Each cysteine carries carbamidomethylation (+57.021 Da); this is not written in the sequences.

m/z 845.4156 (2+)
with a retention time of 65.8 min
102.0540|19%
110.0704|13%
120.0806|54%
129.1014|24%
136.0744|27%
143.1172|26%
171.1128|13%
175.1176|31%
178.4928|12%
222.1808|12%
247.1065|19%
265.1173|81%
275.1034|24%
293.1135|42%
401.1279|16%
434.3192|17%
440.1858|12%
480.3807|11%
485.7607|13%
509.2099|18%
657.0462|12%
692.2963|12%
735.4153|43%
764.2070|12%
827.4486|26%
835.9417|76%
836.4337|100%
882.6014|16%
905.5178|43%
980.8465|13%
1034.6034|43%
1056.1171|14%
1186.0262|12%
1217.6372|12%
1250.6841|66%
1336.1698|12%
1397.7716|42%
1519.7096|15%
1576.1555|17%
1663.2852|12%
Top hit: (+42.01)-SYFSEEGIGYNIIR, 90%
Mods: acetylation on the N-terminus
Formula: C77H112N18O25
Theoretical neutral mass: 1688.8046 Da
Bond coverage: 5 of 13
Source protein: Lysosomal acid glucosylceramidase (GBA1, P04062)
Residues: 146-159
Protein's organism: Homo sapiens
Neutral mass: 1688.817 Da
Residues whose order the peaks leave open: S1-Y2, S4-E6, G7-I8, G9-I13
Peak labels:
* 102.0540 = a1
* 120.0806 = immonium F
* 136.0744 = immonium Y
* 175.1176 = y1
* 265.1173 = a2
* 275.1034 = b2-H2O
* 293.1135 = b2
* 440.1858 = b3
* 509.2099 = b4-H2O
* 735.4153 = y6
* 905.5178 = y8

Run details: Origin (species): Homo sapiens. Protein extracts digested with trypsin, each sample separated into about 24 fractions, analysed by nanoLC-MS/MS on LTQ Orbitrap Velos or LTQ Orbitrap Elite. Protease for the digest: trypsin. The fragments were produced by HCD.